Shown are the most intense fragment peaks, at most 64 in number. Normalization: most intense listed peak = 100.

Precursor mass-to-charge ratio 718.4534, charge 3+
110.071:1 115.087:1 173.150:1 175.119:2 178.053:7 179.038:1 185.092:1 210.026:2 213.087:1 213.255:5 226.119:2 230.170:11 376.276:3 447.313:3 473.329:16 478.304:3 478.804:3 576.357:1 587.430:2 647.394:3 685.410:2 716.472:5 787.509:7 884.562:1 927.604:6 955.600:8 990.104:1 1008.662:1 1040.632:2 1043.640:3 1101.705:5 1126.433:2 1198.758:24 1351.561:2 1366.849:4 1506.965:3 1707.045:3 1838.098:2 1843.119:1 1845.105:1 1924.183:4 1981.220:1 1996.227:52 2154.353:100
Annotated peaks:
230.170,whole tag
376.276,y1
447.313,y2
478.304,b5++
478.804,b5++ 13C
576.357,y3
587.430,b1
647.394,y4
716.472,b2
787.509,b3
884.562,b4
927.604,a5
955.600,b5
1101.705,y6
1198.758,y7
1366.849,y9
1506.965,b8
1707.045,b10
Call: (+229.16)-K(+229.16)EAPAPPK(+229.16)AEAK(+229.16)
Chance of being right: 99%
Runners-up: n/a
Molecular formula: C87[13C]16H173N19[15N]4O25; Precursor mass error: -0.3 ppm; Matched intensity: 31%; Backbone bonds with an ion: 10 of 11; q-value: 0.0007; Measured neutral mass: 2152.338 Da

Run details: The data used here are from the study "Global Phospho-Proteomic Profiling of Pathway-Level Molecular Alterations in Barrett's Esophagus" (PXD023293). The sample was taken from Homo sapiens. The sample: material: esophageal biopsy; multiplexed: Barrett's esophagus, paired adjacent normal and non-Barrett's control biopsies. Proteins were proteolysed with trypsin. Instrument = Q Exactive HF-X. Note that fragments of known charge are reported as if singly charged.